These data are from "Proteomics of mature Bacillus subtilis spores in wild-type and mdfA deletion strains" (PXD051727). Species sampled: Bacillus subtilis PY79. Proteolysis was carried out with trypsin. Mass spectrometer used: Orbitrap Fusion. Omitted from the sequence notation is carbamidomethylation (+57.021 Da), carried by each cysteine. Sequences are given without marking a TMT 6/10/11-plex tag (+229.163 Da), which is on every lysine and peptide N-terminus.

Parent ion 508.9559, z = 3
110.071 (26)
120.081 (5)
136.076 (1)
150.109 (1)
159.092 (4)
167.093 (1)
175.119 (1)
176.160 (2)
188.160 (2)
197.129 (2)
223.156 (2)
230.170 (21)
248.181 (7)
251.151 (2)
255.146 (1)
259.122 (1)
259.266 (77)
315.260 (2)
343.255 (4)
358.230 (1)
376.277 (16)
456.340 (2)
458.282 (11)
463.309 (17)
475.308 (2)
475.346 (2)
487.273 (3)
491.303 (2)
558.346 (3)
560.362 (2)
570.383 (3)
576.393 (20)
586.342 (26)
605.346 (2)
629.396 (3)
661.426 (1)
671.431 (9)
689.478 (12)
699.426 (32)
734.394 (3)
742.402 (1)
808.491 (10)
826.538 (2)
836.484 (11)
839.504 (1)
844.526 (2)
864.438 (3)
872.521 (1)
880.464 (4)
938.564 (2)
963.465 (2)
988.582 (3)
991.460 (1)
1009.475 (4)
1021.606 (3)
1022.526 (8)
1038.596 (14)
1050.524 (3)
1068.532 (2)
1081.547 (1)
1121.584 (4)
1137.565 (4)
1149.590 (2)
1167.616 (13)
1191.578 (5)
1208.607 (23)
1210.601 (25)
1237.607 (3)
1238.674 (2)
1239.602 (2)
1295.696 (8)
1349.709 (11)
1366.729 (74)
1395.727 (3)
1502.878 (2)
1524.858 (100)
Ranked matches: not identified
Observed mass: 1523.846 Da